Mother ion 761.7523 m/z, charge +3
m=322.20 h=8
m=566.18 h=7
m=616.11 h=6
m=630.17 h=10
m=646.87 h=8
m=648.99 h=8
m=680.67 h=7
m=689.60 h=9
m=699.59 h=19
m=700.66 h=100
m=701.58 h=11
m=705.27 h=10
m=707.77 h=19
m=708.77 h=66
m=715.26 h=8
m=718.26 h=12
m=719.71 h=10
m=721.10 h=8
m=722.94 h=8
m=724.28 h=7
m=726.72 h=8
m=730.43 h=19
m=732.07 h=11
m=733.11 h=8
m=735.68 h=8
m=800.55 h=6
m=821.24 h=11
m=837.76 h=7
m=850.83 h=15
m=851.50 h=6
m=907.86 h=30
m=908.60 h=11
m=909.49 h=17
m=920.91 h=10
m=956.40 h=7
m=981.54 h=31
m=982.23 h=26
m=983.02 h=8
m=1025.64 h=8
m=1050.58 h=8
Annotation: 630.17 is y12^2+, 715.26 is y14^2+ +GL, 850.83 is y17^2+ +SIA, 907.86 is y18^2+ +D, 981.54 is y19^2+ +F, 700.66 is y20^3+ +H, 322.20 is b3 +ALH, 1025.64 is b10, 566.18 is b5-H2O
ID: ALHFDSIAGLGGSTQTKVQKPK
How sure: 0.90
PTMs: none; Calculated monoisotopic mass: 2282.2383 Da; Mass error: -1.4 ppm; Explained intensity: 36%; Cleavages seen: 6 of 21; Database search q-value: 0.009; From protein: Ovalbumin-related protein X (SERPINB14C) (OVALX, A0A8V0YAS0); Measured neutral mass: 2282.235 Da; Stretches of unproven order: A1-L2, S6-A8, G9-L10, G11-K22

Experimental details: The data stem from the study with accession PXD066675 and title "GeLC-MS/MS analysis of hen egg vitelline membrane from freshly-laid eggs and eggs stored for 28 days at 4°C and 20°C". Source species: Gallus gallus. Sample details: strain: Lohmann Tradition laying hens; material: egg vitelline membrane; time: 0 days (freshly laid); treatment: none (freshly laid). The enzyme used for digestion was trypsin. These spectra were measured on LTQ Orbitrap Velos. Expect fragment mass errors of up to 0.5 m/z.